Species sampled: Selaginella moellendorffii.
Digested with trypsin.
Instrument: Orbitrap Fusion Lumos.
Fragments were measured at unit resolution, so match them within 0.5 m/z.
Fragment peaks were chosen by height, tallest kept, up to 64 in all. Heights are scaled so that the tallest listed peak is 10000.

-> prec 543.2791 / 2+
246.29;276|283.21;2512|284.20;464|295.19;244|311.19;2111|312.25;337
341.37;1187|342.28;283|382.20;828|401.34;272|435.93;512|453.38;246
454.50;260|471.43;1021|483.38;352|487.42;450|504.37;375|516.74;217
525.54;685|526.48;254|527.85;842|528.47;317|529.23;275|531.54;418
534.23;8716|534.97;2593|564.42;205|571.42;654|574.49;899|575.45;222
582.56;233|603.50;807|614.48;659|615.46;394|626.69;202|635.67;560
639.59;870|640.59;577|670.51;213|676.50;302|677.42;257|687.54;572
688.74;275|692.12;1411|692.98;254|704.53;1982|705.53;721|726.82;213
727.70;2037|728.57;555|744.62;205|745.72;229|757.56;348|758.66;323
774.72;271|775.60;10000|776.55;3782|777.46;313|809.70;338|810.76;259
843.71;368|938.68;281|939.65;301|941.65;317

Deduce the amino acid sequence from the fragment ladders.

Precursor m/z 543.2791 at 2+ works out to 1084.544 Da neutral mass.

y series, C-terminal residue first, counted from water plus a proton (19.018):
y(n) 504.37: +485.35 = a gap, left open
y(n) 603.50: +99.13 = V
y(n) 704.53: +101.03 = T
y(n) 775.60: +71.07 = A
y(n) 938.68: +163.08 = Y
What is left from the last y ion to MH+: 146.87 = F

b series read N-terminus first; origin at a proton (1.007):
b2 311.19: +310.18 = a gap, perhaps F + Y, or M(+15.99) + Y
b3 382.20: +71.01 = A
b4 483.38: +101.18 = T
b5 582.56: +99.18 = V
b(n) 939.65: +357.09 = a gap, left open
Remaining mass between the last b ion and MH+ - H2O: 127.89 = K/Q

Sequence with mass gaps: FYATV(357.09 Da)(K/Q).

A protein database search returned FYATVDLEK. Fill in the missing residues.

DLE accounts for the 357.09 gap (calc. 357.154).
Peptide mass: 1084.544 Da (calculated).

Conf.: very strong, 99%
Peak annotations:
ion	m/z
a2	283.21
b2	311.19
b3	382.20
b4	483.38
y4-NH3	487.42
y4	504.37
precursor-H2O++	534.23
b5-H2O	564.42
b5	582.56
y5	603.50
y6-NH3	687.54
y6-NH3 13C	688.74
y6	704.53
y6 13C	705.53
y7-H2O	757.56
y7	775.60
y7 13C	776.55
y8	938.68
b8	939.65